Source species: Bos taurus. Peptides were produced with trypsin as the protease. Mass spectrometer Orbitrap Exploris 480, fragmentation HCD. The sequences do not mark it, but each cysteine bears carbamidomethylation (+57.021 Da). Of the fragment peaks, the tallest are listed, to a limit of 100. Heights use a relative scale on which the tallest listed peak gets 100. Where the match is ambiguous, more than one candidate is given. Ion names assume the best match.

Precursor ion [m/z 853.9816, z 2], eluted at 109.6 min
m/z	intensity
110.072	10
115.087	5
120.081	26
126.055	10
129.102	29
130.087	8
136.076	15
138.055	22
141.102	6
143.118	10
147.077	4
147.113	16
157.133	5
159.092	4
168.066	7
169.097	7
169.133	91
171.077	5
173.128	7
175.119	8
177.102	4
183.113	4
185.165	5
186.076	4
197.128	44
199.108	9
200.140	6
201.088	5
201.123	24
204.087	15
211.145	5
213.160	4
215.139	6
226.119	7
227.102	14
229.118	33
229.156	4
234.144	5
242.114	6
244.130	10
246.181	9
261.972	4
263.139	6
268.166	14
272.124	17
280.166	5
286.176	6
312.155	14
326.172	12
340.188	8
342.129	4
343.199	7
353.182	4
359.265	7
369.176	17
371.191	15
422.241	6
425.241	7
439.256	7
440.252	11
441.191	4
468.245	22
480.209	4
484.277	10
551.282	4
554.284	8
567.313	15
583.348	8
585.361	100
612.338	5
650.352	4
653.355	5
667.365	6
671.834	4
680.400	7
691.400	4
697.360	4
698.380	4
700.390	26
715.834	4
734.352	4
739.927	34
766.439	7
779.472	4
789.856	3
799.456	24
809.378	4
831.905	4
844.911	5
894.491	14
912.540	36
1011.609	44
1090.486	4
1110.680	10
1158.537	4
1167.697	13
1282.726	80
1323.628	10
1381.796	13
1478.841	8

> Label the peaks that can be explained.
{"y1-H2O": 129.102, "y1-NH3": 130.087, "y1": 147.113, "int PV-CO": 169.133, "int VL-CO": 185.165, "int PV": 197.128, "int EP-CO": 199.108, "a2": 201.123, "int VL": 213.160, "int EP": 227.102, "b2": 229.118, "y2-NH3": 229.156, "y2": 246.181, "int VDG": 272.124, "int PVD": 312.155, "b3": 326.172, "int PEL": 340.188, "int DPE": 342.129, "y3": 359.265, "int PVDG": 369.176, "int VDGV": 371.191, "b4": 425.241, "int PELV": 439.256, "int PVDGV": 468.245, "int PVDGVV": 567.313, "y5": 585.361, "y13++": 691.400, "y6": 700.390, "y14++": 739.927, "y7": 799.456, "y8": 912.540, "y9": 1011.609, "y10": 1110.680, "y11": 1167.697, "y12": 1282.726, "y13": 1381.796, "y14": 1478.841}

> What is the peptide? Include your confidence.
  VEPVDGVVLVDPELVK (99%)

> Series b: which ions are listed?
b2, b3 and b4.

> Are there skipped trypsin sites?
No site was missed.